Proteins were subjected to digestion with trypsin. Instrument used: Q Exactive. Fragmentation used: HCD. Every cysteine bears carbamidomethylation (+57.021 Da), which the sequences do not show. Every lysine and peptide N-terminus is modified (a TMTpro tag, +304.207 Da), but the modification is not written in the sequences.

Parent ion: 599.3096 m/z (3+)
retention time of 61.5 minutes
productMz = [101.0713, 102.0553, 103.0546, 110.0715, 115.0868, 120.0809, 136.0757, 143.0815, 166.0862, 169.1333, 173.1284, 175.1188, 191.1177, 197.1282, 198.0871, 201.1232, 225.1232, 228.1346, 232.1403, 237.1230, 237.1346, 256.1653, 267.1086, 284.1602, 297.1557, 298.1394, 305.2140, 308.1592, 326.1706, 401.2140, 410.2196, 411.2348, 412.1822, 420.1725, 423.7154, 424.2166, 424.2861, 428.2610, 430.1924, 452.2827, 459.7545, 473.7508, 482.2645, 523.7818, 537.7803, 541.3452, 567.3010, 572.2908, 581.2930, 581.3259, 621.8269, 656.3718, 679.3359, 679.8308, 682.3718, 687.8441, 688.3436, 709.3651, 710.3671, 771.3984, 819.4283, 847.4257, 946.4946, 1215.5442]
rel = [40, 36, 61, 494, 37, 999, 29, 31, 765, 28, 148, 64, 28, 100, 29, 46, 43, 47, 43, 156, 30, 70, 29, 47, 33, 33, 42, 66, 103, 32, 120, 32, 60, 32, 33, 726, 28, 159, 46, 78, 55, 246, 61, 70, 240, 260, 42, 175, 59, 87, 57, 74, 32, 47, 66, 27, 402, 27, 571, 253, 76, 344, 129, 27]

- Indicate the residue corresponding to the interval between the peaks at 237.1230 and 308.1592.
  The gap equals 71.0362 and corresponds to alanine (A), which has a residue mass of 71.0371.

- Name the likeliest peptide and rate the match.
  1. FEEHVQSVDIAAF	0.99

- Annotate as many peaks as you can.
  y1 166.0862, y2 237.1230, y3 308.1592, b1 452.2827, b2 581.3259, b3 710.3671, b4 847.4257, b4^2+ 424.2166, b5 946.4946, b5^2+ 473.7508, b6^2+ 537.7803, b7^2+ 581.2930, b9^2+ 688.3436, b7-18^2+ 572.2908, b8-18^2+ 621.8269, b9-18^2+ 679.3359, b9-17^2+ 679.8308, b11-18^2+ 771.3984, a1 424.2861, a3 682.3718, a4 819.4283, internal-AA-28 115.0868, internal-AA 143.0815, internal-VQ 228.1346, internal-HV 237.1346, internal-IAA 256.1653, internal-EH 267.1086, internal-QSVD 430.1924, imm(Q) 101.0713, imm(E) 102.0553, imm(H) 110.0715, imm(F) 120.0809, tag ion 305.2140

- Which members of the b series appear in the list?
  b1, b2, b3, b4, b5, b6, b7 and b9.